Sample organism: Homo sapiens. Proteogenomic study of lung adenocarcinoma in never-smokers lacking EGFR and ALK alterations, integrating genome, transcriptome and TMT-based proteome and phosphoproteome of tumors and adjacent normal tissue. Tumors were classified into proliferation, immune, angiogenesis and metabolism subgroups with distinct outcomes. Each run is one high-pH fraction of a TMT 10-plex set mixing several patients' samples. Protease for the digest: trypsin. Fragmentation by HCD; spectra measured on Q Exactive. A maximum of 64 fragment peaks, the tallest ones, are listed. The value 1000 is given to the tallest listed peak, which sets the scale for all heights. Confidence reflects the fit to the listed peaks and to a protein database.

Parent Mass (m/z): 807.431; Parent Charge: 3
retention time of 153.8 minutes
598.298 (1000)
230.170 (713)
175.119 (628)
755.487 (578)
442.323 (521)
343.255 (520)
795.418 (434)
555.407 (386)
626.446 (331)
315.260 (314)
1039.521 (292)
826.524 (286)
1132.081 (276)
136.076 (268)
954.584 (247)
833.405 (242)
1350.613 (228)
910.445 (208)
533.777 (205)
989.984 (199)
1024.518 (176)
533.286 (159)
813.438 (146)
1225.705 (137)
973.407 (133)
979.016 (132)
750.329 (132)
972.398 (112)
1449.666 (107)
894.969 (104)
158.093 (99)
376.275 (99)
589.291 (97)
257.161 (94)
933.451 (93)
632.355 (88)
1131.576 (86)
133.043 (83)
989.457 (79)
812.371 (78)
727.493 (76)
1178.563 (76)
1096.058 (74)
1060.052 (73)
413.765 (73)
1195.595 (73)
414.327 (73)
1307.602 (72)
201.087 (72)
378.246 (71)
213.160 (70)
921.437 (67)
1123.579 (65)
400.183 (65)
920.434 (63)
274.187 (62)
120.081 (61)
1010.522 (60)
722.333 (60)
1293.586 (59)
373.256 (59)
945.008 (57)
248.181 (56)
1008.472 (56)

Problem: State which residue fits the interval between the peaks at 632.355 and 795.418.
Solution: The step is 163.063; tyrosine (Y) has residue mass 163.063 and matches it.

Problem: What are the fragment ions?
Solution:
175.12 → y1
274.19 → y2
373.26 → y3
533.29 → y4
632.36 → y5
795.42 → y6
910.45 → y7
533.78 → y8^2
1195.60 → y9
598.30 → y9^2
833.41 → y14^2
933.45 → y16^2
989.98 → y17^2
1039.52 → y18^2
343.26 → b1
442.32 → b2
555.41 → b3
626.45 → b4
755.49 → b5
826.52 → b6
954.58 → b7
1225.71 → b10
813.44 → b13^2
894.97 → b14^2
1024.52 → b16^2
1123.58 → b18^2
158.09 → y1-NH3
257.16 → y2-NH3
1178.56 → y9-NH3
589.29 → y9-H2O^2
1293.59 → y10-NH3
1350.61 → y11-NH3
315.26 → a1
414.33 → a2
727.49 → a5
201.09 → int(AE)
213.16 → int(VL)
400.18 → int(AEAQ)
133.04 → imm. C(cam)
136.08 → imm. Y
230.17 → cleaved tag

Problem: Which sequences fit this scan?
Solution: [+229.1629]-LVLAEAQVGDERDYVC[+57.0215]VVR 0.99

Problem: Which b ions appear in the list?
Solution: b1, b2, b3, b4, b5, b6, b7, b10, b13, b14, b16 and b18.